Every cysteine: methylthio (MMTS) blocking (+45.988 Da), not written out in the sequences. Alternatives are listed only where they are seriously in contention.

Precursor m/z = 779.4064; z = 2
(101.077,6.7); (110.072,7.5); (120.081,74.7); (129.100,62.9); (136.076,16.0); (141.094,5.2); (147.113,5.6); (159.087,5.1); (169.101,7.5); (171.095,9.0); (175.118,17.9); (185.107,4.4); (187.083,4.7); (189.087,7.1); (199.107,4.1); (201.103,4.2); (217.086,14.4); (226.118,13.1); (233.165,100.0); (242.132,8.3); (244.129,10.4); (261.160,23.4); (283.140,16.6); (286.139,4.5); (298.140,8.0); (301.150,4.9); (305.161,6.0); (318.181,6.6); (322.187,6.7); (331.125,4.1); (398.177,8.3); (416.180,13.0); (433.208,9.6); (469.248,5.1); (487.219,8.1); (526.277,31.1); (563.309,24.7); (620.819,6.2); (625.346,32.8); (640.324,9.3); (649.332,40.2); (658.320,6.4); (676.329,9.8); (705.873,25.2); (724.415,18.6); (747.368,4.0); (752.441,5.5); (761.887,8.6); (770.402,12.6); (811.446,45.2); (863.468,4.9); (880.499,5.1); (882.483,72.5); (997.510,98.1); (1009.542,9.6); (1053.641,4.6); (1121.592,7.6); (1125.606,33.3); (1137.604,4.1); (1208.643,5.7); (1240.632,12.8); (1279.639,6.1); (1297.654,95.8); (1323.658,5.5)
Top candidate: FIGDKDASVVGFFR
Probability correct: 99%
Lower-ranked matches: none
Modified residues: none; Elemental formula: C73H108N18O20; Monoisotopic mass: 1556.7987 Da; Intensity explained: 74%; Measured neutral mass: 1556.798 Da; Order not shown by the fragments: G11-F12
Annotated peaks:
120.081 imm(F)
175.118 y1
233.165 a2
244.129 DK internal
261.160 b2
286.139 IGD internal
301.150 GDK internal
305.161 y2-NH3
318.181 b3
322.187 y2
416.180 GDKD internal
433.208 b4
526.277 y4
563.309 y10^2+
620.819 y11^2+
625.346 y5
640.324 y12-H2O^2+
649.332 y12^2+
658.320 b6-H2O
676.329 b6
705.873 y13^2+
724.415 y6
747.368 b7
770.402 precursor-H2O^2+
811.446 y7
882.483 y8
997.510 y9
1125.606 y10
1240.632 y11
1279.639 y12-H2O
1297.654 y12
Likely also present: TDNPAECYANAQEQLNQHIK (3+, m/z 778.34): y1 147.113, b3 331.125, y6 752.441, y7 880.499, y8 1009.542, y9 1137.604, y10 1208.643

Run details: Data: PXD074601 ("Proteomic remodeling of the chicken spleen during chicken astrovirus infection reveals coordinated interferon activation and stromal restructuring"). Sample: Gallus gallus. The study asks how chicken astrovirus infection, linked to white chick syndrome, changes the spleen proteome. Twenty-one-day-old specific-pathogen-free White Leghorn chickens were orally infected with the virus or given PBS, and spleens taken 4 days later were compared by label-free quantitative proteomics and integrated with earlier RNA-seq data. Recorded for this sample: strain: specific-pathogen-free White Leghorn; material: spleen; time: 4 days post-infection. For digestion, trypsin was used. Instrument = Q Exactive.